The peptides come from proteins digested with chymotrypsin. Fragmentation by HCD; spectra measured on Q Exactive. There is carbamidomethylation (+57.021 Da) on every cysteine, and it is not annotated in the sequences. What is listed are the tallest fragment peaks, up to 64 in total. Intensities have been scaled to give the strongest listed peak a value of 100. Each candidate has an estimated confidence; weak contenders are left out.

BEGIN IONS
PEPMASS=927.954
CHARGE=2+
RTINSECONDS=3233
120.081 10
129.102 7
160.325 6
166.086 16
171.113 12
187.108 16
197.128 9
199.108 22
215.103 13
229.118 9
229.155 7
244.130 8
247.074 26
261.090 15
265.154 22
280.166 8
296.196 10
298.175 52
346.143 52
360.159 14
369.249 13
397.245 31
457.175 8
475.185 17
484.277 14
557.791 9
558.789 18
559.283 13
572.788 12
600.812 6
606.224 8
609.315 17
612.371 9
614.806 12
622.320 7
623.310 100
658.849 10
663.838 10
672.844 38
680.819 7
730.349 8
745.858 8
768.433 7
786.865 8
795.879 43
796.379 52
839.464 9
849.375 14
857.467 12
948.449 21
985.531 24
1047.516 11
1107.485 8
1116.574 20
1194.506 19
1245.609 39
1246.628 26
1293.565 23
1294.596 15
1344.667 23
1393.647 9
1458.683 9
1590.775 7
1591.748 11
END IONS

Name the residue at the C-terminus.
It is phenylalanine (F).

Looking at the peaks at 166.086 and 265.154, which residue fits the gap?
For a gap of 99.068, the match is valine (V), with residue mass 99.068.

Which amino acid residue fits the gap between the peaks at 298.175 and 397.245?
The gap is 99.070, which matches valine (V), residue mass 99.068.

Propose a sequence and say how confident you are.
{"TPVVSKSSAGAMEVMDVF": "99%"}

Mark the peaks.
166.086 is y1; 265.154 is y2; 199.108 is b2; 298.175 is b3; 397.245 is b4; 484.277 is b5; 612.371 is b6; 857.467 is b9; 985.531 is b11; 1116.574 is b12; 558.789 is b12^2; 1245.609 is b13; 623.310 is b13^2; 672.844 is b14^2; 795.879 is b16^2; 280.166 is b3-18; 768.433 is b8-18; 839.464 is b9-18; 663.838 is b14-18^2; 786.865 is b16-18^2; 171.113 is a2; 369.249 is a4; 187.108 is int VS; 197.128 is int PV; 215.103 is int DV; 229.118 is int EV; 247.074 is int MD; 261.090 is int ME; 296.196 is int PVV; 346.143 is int VMD; 360.159 is int MEV; 475.185 is int EVMD; 120.081 is F immonium; 796.379 is b16^2+i

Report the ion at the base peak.
The m/z 623.310 peak is b13^2, meaning the first 13 residues (TPVVSKSSAGAME), charge 2+.

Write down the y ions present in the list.
y1 and y2.

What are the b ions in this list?
b2, b3, b4, b5, b6, b9, b11, b12, b13, b14 and b16.

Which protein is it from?
rRNA methyltransferase 1, mitochondrial (MRM1, Q6IN84), residues 185 to 202.